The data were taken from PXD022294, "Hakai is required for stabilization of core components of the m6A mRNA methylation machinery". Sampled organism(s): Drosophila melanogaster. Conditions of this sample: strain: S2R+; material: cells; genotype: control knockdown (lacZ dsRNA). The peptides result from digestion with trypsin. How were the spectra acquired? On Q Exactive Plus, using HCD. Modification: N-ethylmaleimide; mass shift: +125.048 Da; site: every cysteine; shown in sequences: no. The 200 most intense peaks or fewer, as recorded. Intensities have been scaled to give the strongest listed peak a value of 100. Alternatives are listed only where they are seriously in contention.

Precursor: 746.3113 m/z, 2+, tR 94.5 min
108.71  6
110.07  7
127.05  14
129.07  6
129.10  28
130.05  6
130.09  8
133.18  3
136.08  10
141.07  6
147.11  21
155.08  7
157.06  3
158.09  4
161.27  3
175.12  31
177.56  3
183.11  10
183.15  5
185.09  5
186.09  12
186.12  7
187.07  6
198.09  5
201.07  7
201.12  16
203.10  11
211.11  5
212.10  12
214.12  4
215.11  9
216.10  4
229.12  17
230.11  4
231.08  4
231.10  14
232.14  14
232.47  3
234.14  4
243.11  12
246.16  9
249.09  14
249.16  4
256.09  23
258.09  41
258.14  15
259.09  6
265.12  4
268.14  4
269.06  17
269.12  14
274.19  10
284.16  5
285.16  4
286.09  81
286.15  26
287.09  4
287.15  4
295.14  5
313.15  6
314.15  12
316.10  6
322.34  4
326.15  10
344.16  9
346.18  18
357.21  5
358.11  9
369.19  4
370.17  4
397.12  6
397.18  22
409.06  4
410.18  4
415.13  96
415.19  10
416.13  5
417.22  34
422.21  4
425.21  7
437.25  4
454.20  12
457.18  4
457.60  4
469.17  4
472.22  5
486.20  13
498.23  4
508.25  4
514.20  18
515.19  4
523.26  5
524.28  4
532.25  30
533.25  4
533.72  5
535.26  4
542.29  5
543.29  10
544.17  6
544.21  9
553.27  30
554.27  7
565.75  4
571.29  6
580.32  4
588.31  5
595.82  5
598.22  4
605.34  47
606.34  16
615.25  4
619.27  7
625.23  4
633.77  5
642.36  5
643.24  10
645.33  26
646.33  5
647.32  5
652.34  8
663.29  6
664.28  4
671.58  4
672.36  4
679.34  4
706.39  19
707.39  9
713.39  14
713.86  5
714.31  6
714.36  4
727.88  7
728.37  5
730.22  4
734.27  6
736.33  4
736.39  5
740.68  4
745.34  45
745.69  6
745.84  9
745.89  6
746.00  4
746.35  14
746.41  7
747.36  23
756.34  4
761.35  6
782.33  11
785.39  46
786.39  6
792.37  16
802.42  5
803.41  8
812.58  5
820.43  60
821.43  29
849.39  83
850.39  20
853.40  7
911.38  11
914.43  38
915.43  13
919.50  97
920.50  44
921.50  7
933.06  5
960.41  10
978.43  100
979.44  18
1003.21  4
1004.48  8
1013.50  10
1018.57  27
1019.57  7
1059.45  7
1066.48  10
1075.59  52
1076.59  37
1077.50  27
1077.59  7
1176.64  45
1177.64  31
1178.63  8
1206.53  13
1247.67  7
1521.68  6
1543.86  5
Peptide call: GCEVEGM[Oxidation]LDANGR 99%
Error: -3.3 ppm
Explained intensity: 35%
Backbone bonds with an ion: 11 of 12
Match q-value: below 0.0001
Assigned peaks:
y1-NH3	158.09
y1	175.12
y2-NH3	215.11
y2	232.14
a2	258.09
a2 13C	259.09
b2	286.09
b2 13C	287.09
y3	346.18
b3-H2O	397.12
b3	415.13
b3 13C	416.13
y4	417.22
internal CEV	457.18
a4	486.20
b4	514.20
y5	532.25
y5 13C	533.25
a5	615.25
b5-H2O	625.23
b5	643.24
y6	645.33
y6 13C	646.33
prec-CH4SO^2+	714.31
y7-CH4SO	728.37
y8-CH4SO	785.39
y8-CH4SO 13C	786.39
y7	792.37
y8	849.39
y8 13C	850.39
y9-CH4SO	914.43
y9-CH4SO 13C	915.43
y9-H2O	960.41
y9	978.43
y9 13C	979.44
y10-CH4SO	1013.50
y10	1077.50
y11	1206.53
Further peaks fit a co-eluting peptide: GAGGATGVVNTPAYVR (2+), giving b2 129.07, b3 186.09, b4 243.11, y2 274.19, b5 314.15, b6 415.19, y3 437.25, b7 472.22, b8 571.29, y5 605.34, y7 820.43, y8 919.50, y9 1018.57, y10 1075.59, y11 1176.64, y12 1247.67